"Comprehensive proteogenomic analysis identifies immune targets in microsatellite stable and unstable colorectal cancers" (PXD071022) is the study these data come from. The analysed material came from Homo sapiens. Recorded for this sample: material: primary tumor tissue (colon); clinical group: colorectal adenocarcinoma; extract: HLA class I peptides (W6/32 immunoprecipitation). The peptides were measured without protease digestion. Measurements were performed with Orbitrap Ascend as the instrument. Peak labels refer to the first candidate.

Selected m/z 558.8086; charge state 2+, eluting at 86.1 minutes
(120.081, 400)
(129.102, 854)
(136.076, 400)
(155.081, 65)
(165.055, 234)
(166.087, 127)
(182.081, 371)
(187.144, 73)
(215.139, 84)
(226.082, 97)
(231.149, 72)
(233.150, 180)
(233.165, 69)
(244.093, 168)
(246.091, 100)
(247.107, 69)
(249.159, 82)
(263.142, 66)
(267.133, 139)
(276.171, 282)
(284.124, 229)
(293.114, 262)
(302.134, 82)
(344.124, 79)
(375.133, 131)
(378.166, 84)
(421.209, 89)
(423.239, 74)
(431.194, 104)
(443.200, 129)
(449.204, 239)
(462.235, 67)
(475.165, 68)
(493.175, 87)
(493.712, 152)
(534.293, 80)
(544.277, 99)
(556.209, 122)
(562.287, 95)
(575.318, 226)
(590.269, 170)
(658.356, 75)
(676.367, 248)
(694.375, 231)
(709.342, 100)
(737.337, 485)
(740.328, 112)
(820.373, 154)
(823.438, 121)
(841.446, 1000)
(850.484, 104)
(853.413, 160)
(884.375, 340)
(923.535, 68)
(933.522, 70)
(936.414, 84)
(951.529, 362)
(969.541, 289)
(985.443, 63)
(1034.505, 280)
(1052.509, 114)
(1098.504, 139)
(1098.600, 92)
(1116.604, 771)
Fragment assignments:
166.09	y1 +F
267.13	y2 +T
694.38	y6
841.45	y7 +F
969.54	y8 +K
276.17	b2 +FK
423.24	b3 +F
850.48	b7
951.53	b8 +T
676.37	y6-H2O
823.44	y7-H2O
933.52	b8-H2O
923.54	a8
1116.60	precursor
462.24	int FGKE
120.08	immonium F
Sequence: FKFGKELTF
Certainty: 0.99
Other candidates: -
Modifications: none
Chemical formula: C56H81N11O13
Bond coverage: 5 of 8
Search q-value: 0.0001
Protein match: E3 ubiquitin-protein ligase HECTD3 (HECTD3, Q5T447)
Residues: 662-670
Order taken from the database: G4-L7
Looks chimeric with: ATEFIMNEY, charge 2, m/z 559.25; its peaks: y1 182.08, b3 302.13, b4 449.20, y4 556.21, b5 562.29, b8 936.41